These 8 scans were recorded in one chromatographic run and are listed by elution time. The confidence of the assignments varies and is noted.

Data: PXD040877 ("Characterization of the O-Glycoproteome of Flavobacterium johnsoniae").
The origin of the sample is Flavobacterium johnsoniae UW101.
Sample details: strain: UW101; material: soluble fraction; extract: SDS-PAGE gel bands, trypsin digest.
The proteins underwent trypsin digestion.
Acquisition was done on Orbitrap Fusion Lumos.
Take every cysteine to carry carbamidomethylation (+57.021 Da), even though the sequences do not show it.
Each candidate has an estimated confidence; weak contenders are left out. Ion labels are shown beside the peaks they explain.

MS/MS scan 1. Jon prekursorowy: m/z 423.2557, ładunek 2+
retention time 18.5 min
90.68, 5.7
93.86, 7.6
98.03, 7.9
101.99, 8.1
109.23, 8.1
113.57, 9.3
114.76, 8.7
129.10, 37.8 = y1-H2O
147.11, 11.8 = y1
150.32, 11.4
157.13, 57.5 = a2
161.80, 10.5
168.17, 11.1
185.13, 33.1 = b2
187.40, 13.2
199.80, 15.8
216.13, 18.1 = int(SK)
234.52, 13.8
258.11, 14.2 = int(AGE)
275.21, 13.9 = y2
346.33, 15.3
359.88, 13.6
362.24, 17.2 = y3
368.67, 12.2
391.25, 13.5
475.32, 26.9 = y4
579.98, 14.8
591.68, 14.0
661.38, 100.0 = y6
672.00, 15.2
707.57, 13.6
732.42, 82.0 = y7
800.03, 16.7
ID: LAGELSKK (99%)

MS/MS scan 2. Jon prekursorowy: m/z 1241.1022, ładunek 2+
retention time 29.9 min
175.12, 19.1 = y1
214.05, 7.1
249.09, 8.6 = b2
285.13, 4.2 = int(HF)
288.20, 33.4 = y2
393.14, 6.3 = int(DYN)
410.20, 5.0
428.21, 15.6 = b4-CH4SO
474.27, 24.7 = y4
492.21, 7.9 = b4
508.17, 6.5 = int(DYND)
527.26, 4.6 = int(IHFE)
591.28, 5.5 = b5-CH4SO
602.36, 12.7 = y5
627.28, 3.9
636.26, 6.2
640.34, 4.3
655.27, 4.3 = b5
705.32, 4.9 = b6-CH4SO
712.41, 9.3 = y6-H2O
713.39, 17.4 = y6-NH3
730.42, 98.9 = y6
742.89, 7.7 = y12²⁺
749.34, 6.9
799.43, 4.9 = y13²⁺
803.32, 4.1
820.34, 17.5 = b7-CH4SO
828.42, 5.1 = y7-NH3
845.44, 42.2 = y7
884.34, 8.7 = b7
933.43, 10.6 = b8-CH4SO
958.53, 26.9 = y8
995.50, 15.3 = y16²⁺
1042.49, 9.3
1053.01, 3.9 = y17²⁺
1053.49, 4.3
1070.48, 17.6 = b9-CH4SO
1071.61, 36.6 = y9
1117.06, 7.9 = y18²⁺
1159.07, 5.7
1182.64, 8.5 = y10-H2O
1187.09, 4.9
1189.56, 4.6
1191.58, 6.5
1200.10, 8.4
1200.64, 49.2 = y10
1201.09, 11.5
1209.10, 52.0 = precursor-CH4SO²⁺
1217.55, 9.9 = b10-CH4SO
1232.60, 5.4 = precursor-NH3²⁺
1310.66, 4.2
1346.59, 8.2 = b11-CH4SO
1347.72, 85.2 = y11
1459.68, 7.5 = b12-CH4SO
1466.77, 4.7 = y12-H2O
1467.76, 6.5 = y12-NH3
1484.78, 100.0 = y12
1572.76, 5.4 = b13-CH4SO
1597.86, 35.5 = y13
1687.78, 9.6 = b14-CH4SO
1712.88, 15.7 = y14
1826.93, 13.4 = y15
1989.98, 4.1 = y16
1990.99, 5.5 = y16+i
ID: TM[+15.9949]KDYNDIHFELIDQKGEIR (99%)

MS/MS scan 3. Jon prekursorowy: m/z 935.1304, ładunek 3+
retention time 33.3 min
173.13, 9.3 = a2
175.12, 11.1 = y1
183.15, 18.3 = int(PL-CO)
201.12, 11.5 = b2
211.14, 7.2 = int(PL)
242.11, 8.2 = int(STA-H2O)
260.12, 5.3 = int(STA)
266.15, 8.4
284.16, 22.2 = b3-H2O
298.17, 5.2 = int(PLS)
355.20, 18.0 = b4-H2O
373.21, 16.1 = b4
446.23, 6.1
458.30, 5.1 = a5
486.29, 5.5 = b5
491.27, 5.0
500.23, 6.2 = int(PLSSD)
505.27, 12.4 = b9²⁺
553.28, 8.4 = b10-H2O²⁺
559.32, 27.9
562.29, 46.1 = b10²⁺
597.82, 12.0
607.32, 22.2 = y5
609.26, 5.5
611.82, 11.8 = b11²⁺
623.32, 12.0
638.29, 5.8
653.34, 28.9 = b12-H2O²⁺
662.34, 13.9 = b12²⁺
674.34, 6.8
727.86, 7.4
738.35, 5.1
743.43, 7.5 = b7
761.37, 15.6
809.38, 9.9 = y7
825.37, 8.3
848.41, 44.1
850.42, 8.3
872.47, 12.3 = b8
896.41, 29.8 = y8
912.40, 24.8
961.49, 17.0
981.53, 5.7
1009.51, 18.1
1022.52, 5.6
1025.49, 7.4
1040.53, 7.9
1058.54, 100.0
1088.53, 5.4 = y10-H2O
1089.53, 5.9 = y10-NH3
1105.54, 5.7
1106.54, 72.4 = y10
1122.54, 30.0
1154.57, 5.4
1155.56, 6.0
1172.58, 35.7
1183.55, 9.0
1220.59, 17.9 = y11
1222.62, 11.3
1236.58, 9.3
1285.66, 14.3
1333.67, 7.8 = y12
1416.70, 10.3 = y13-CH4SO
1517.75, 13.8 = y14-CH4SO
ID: LSTALKEEHNVTM[+15.9949]LNPLSSDLSTMR (50%); or LSTALKEEHNVTMLNPLSSDLSTM[+15.9949]R (45%)
Too few site-determining ions to place the modification firmly.

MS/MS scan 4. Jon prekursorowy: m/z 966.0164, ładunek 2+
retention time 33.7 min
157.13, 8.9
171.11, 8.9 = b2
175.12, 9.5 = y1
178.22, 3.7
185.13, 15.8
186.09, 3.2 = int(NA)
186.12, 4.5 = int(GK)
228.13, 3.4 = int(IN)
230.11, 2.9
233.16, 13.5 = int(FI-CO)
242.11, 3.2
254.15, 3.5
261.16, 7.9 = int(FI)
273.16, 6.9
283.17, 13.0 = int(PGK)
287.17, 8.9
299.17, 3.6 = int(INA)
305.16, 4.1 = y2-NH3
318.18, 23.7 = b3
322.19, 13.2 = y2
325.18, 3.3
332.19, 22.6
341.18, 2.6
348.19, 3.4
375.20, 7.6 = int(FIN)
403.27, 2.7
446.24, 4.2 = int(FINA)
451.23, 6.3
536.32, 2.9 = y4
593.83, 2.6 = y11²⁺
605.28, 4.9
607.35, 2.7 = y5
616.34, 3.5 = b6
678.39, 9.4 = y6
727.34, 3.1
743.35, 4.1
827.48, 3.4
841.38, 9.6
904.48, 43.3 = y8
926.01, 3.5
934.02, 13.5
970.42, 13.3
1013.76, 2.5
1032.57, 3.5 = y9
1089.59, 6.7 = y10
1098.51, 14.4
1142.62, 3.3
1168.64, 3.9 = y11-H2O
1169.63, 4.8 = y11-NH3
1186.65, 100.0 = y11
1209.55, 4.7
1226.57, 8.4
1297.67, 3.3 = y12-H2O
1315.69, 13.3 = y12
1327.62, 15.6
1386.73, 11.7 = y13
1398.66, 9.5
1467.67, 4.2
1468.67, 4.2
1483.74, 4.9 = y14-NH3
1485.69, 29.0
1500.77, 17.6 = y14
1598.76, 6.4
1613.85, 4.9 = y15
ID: AVFINAEPGKPEAATIFR (99%)
Apparently also in the isolation window: ALFISATQKENFEEFR, 2+, precursor 965.48. Ions: b2 185.13, b3 332.19, y3 451.23, y5 727.34, y6 841.38, y7 970.42, y8 1098.51, y9 1226.57, y10 1327.62, y11 1398.66, y12 1485.69, y13 1598.76

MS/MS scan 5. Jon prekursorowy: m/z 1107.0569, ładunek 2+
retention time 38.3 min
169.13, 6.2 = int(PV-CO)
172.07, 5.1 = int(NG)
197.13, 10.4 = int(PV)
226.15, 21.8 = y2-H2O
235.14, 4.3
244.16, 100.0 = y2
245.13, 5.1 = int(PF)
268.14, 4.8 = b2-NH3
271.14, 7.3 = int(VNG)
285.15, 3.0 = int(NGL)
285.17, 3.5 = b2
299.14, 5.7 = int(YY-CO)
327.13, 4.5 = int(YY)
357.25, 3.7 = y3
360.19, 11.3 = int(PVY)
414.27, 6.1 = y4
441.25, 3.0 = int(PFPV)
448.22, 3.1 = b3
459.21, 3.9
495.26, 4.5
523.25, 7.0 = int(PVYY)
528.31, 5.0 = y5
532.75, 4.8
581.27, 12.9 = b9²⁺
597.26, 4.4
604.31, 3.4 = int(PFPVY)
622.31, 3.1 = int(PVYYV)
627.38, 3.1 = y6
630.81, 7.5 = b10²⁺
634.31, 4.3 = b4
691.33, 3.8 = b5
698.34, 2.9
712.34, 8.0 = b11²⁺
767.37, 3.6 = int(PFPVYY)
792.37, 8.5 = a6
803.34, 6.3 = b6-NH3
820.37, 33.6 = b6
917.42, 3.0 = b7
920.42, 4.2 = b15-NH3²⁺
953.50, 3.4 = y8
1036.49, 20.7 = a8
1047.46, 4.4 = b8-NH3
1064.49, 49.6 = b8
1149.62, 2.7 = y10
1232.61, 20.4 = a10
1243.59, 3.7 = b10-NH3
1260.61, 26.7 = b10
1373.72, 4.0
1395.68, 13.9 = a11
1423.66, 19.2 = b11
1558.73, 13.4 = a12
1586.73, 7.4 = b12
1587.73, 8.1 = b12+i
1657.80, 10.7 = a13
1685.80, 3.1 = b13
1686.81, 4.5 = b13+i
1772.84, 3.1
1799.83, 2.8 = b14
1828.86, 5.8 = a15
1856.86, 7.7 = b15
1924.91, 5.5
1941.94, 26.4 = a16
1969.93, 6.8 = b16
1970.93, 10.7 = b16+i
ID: QRYWGEPFPVYYVNGLPK (99%)

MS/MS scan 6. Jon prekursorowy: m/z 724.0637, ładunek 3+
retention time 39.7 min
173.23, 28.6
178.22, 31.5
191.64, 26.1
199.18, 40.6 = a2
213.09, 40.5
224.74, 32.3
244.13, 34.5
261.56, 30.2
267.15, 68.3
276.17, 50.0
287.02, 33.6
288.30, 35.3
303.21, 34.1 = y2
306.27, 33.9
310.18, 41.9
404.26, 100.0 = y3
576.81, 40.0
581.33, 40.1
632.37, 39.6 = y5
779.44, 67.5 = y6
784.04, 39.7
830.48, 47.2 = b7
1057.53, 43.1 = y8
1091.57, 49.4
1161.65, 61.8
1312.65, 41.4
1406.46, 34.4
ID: ILNDKVFIVADYFIDTRK (90%)

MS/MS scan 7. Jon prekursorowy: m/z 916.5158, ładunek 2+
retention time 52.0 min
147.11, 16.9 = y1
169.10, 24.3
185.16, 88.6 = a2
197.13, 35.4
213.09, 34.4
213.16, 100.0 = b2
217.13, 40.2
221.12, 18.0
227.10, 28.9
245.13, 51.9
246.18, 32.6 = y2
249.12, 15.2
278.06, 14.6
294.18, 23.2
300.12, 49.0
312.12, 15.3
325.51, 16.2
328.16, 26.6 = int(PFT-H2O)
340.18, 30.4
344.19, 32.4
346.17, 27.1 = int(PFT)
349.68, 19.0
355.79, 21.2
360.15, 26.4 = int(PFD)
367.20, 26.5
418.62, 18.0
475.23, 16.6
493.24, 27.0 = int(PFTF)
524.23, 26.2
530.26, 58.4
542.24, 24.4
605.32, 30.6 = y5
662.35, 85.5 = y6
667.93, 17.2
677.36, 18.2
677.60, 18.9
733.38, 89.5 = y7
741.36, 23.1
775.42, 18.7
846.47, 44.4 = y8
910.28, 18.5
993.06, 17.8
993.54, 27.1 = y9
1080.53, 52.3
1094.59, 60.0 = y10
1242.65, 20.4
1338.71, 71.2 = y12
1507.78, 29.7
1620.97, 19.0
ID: VLIPAPFTFLAGPFDVK (99%)

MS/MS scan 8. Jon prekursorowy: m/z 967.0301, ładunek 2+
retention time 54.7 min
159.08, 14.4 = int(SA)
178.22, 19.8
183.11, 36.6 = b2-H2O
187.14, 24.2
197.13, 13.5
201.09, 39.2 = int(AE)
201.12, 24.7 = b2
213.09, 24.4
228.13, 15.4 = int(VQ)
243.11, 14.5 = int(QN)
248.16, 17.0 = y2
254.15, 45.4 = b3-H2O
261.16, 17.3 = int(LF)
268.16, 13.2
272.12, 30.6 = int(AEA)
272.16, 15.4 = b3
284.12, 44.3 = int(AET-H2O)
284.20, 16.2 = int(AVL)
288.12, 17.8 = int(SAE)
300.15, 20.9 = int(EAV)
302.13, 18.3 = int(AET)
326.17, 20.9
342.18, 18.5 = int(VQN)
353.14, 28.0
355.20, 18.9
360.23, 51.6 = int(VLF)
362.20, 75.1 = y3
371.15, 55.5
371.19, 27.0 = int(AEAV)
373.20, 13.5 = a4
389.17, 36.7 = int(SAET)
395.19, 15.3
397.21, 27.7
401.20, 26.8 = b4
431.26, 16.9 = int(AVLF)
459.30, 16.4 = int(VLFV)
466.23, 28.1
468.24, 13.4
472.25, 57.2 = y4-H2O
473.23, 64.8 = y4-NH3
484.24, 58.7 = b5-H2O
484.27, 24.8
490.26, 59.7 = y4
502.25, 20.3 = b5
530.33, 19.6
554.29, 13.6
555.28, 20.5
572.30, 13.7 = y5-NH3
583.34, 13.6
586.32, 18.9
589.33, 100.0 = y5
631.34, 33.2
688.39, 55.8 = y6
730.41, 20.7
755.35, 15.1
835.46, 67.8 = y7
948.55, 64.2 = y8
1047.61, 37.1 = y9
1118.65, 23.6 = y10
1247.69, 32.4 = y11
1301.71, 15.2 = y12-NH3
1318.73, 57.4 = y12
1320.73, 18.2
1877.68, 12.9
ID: LSAETIAEAVLFVVQNTK (99%)